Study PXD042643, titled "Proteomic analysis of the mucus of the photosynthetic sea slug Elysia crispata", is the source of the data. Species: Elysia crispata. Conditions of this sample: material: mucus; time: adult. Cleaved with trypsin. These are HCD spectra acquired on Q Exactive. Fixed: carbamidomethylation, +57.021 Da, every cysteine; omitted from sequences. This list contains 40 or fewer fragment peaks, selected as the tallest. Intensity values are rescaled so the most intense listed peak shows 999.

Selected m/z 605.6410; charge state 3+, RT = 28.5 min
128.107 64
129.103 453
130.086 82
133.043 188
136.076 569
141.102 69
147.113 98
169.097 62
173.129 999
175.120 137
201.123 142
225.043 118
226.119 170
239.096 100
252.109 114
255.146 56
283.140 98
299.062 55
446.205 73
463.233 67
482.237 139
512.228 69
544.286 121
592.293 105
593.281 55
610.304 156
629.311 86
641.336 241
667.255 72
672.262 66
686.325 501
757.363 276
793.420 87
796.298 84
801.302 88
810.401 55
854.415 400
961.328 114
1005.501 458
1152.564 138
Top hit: SIYGNKFPDENFQKK [highly likely]
Elemental formula: C83H123N21O25
Calculated mass: 1813.8999 Da
Precursor error: +0.7 ppm
Intensity explained: 44%
Cleavages seen: 5 of 14
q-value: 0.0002
Protein: Peptidyl-prolyl cis-trans isomerase (RRG08_013707, A0AAE0YYD1)
Location: 113-127
Organism: Elysia crispata
Measured neutral mass: 1813.901 Da
Order not shown by the fragments: S1-I2, Y3-K6, P8-D9, E10-K14
Ion assignments:
147.113  y1 +K
793.420  y6
1005.501  y8 +PD
1152.564  y9 +F
201.123  b2 +SI
129.103  y1-H2O
130.086  y1-NH3
173.129  a2
463.233  int YGNK
136.076  Imm-Y